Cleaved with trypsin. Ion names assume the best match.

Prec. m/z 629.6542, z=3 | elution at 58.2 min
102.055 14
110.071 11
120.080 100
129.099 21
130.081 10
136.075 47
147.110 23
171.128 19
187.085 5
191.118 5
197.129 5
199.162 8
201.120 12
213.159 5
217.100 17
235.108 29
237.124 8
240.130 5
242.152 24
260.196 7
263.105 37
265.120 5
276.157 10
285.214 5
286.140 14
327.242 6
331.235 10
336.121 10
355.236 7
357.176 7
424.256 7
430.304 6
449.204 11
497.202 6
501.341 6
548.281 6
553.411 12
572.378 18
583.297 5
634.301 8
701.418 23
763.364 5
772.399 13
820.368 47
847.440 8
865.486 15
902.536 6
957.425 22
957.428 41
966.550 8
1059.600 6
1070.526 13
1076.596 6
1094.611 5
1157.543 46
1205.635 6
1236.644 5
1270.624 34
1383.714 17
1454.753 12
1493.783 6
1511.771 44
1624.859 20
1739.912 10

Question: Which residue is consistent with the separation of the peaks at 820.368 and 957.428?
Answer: Peak-to-peak difference 137.060; matches histidine (H), residue mass 137.059.

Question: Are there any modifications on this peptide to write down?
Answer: No, there is none to report.

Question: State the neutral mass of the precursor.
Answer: From (m/z − 1.00728) × 3 we get 1885.941 Da.

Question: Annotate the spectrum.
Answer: 276.157 is y2, 634.301 is y6, 820.368 is y8, 957.428 is y9, 1070.526 is y10, 1157.543 is y11, 1270.624 is y12, 1383.714 is y13, 1454.753 is y14, 1511.771 is y15, 1624.859 is y16, 1739.912 is y17, 263.105 is b2, 1493.783 is y15-H2O, 235.108 is a2, 242.152 is int(LGA), 286.140 is int(DLG), 355.236 is int(LGAL), 357.176 is int(DLGA), 102.055 is immonium E, 110.071 is immonium H, 120.080 is immonium F

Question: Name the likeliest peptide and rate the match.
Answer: FDLGALLSLHGEASAEEK
Probability: 99%
Other possibilities: none